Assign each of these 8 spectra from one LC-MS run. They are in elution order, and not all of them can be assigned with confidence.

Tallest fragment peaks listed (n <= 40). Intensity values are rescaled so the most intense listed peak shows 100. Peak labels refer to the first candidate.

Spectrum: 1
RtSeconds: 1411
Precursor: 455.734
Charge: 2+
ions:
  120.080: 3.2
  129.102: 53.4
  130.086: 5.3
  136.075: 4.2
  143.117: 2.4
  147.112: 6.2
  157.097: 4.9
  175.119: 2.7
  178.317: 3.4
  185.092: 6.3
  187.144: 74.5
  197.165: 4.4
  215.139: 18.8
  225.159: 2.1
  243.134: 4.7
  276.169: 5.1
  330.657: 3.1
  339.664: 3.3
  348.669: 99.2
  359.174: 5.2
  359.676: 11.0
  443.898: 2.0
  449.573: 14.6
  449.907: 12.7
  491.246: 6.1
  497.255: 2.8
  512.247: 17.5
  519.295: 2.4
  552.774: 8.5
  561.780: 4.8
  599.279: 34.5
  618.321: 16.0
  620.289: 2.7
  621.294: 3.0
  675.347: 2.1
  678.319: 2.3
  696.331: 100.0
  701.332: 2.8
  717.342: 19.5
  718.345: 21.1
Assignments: no assignments
Peptide: not identified

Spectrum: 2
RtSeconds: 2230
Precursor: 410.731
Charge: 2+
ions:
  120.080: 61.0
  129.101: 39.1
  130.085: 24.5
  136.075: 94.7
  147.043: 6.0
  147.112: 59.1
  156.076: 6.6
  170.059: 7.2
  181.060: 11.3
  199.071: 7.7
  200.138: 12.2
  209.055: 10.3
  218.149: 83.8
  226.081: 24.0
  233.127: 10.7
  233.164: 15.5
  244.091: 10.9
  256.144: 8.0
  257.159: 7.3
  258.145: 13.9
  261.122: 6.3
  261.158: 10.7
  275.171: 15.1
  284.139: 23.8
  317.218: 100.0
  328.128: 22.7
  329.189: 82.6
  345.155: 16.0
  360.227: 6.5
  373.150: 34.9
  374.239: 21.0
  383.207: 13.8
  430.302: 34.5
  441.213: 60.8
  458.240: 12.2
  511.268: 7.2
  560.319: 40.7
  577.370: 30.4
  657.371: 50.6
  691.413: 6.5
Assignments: 147.11 -> y1, 218.15 -> y2, 317.22 -> y3, 430.30 -> y4, 577.37 -> y5, 691.41 -> y6, 244.09 -> b2, 129.10 -> y1-H2O, 130.09 -> y1-NH3, 200.14 -> y2-H2O, 226.08 -> b2-H2O, 373.15 -> b3-H2O, 233.16 -> internal-FI-CO, 261.16 -> internal-FI, 360.23 -> internal-FIV, 120.08 -> imm. F
Peptide: ENFIVAK
How sure: 98%

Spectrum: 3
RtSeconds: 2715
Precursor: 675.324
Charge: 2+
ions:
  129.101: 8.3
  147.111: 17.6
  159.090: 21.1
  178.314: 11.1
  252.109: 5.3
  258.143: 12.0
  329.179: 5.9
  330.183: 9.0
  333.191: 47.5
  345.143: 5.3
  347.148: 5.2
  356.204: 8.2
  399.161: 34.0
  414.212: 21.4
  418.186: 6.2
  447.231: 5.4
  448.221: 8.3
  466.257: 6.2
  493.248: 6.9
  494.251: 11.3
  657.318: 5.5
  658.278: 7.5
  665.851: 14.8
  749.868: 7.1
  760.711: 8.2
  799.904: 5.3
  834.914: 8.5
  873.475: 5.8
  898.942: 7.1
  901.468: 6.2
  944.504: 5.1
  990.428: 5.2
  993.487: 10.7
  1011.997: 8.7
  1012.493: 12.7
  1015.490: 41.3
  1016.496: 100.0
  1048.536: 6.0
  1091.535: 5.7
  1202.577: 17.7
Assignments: no assignments
Peptide: unknown

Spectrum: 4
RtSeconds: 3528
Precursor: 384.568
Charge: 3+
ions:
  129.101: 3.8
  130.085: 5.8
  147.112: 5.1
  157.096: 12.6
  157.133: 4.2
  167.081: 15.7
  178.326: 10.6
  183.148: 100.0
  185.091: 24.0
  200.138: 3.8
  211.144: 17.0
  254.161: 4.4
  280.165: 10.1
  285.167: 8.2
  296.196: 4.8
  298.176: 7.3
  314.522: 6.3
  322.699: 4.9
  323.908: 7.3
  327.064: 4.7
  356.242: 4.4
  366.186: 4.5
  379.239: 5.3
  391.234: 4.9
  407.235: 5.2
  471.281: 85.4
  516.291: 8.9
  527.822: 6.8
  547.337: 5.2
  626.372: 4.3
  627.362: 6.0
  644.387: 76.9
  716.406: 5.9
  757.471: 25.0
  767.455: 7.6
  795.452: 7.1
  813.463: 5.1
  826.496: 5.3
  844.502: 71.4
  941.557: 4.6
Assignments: 147.11 -> y1, 391.23 -> y3, 547.34 -> y4, 644.39 -> y5, 322.70 -> y5 2+, 757.47 -> y6, 379.24 -> y6 2+, 844.50 -> y7, 941.56 -> y8, 471.28 -> y8 2+, 314.52 -> y8 3+, 527.82 -> y9 2+, 211.14 -> b2, 129.10 -> y1-H2O, 130.09 -> y1-NH3, 627.36 -> y5-NH3, 826.50 -> y7-H2O, 183.15 -> a2, 157.10 -> internal-PS-CO, 167.08 -> internal-PS-H2O, 185.09 -> internal-PS, 254.16 -> internal-PR, 280.17 -> internal-LPS-H2O, 298.18 -> internal-LPS
Peptide: PLPSLPRPFK
How sure: 90%

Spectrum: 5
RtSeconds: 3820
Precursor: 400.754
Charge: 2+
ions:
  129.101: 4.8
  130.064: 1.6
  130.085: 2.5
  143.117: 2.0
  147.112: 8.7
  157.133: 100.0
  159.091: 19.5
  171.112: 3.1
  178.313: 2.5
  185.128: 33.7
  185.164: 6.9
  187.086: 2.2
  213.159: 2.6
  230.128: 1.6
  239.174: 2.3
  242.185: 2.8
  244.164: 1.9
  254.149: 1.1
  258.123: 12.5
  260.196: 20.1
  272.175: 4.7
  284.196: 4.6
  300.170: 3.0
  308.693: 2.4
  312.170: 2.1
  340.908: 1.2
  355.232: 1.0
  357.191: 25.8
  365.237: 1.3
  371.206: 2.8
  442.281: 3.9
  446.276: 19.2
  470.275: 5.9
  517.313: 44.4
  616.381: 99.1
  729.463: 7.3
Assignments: 147.11 -> y1, 260.20 -> y2, 446.28 -> y3, 517.31 -> y4, 616.38 -> y5, 308.69 -> y5 2+, 729.46 -> y6, 365.24 -> y6 2+, 185.13 -> b2, 284.20 -> b3, 355.23 -> b4, 129.10 -> y1-H2O, 130.09 -> y1-NH3, 242.19 -> y2-H2O, 157.13 -> a2, 143.12 -> internal-VA-CO, 171.11 -> internal-VA, 185.16 -> internal-LV-CO, 213.16 -> internal-LV, 230.13 -> internal-AW-CO, 258.12 -> internal-AW, 272.18 -> internal-WL-CO, 300.17 -> internal-WL, 357.19 -> internal-VAW, 371.21 -> internal-AWL, 470.28 -> internal-LVAW, 159.09 -> imm. W
Peptide: ALVAWLK
How sure: 60%
Could also be: ALVAWIK (prob. 35%)

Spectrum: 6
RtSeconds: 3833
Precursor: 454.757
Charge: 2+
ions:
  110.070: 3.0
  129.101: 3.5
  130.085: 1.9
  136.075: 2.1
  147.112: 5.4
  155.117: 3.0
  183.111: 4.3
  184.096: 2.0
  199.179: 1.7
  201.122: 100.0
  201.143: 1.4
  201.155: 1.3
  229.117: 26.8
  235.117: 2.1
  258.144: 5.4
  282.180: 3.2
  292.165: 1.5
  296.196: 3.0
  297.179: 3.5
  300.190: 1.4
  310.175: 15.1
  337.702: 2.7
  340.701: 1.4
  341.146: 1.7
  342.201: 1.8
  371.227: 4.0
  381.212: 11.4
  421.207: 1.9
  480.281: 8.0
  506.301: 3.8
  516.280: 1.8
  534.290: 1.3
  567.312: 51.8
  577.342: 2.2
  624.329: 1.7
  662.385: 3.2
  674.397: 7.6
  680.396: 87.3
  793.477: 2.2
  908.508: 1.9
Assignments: 147.11 -> y1, 310.18 -> y2, 567.31 -> y4, 680.40 -> y5, 340.70 -> y5 2+, 229.12 -> b2, 342.20 -> b3, 129.10 -> y1-H2O, 130.09 -> y1-NH3, 292.17 -> y2-H2O, 662.39 -> y5-H2O, 201.12 -> a2, 908.51 -> precursor, 258.14 -> internal-EK, 371.23 -> internal-IEK, 421.21 -> internal-EKY, 534.29 -> internal-IEKY, 136.08 -> imm. Y
Peptide: EVIEKYK
How sure: 30%

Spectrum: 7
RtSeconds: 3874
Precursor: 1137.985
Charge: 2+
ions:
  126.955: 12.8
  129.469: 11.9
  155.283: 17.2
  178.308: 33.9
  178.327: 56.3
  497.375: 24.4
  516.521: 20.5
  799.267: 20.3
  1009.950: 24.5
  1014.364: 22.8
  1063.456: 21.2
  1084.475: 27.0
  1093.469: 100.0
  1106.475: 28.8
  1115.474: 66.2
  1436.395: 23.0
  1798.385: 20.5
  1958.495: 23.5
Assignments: no assignments
Peptide: unidentified

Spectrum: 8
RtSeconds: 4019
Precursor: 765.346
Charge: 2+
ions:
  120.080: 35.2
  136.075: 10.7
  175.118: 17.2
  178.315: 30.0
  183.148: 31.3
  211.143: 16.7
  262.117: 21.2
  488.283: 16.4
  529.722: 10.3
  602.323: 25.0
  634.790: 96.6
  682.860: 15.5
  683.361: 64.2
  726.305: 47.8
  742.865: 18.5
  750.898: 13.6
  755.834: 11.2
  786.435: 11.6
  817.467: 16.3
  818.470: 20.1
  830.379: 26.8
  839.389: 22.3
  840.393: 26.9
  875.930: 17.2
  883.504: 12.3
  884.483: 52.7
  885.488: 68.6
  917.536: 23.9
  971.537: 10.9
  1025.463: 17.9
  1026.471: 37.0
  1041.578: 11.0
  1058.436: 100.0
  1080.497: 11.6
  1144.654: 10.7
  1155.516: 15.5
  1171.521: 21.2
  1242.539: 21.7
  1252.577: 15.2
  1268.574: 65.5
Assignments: 175.12 -> y1, 602.32 -> y6, 830.38 -> y7, 1058.44 -> y8, 529.72 -> y8 2+, 1171.52 -> y9, 1268.57 -> y10, 634.79 -> y10 2+, 262.12 -> b2, 120.08 -> imm. F
Peptide: FNPIC(+125.05)C(+125.05)PATASR
How sure: 98%

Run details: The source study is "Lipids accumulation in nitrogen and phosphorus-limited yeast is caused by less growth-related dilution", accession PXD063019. Species in the dataset: Yarrowia lipolytica and Rhodotorula toruloides. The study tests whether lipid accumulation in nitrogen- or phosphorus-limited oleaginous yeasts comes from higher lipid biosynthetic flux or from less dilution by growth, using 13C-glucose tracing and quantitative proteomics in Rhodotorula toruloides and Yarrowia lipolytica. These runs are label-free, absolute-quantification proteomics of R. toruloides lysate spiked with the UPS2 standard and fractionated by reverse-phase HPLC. The sample: strain: IFO0880; material: cells; method: label-free data-dependent acquisition, Orbitrap Fusion Lumos. Digestion enzyme: trypsin. Dissociation method: HCD.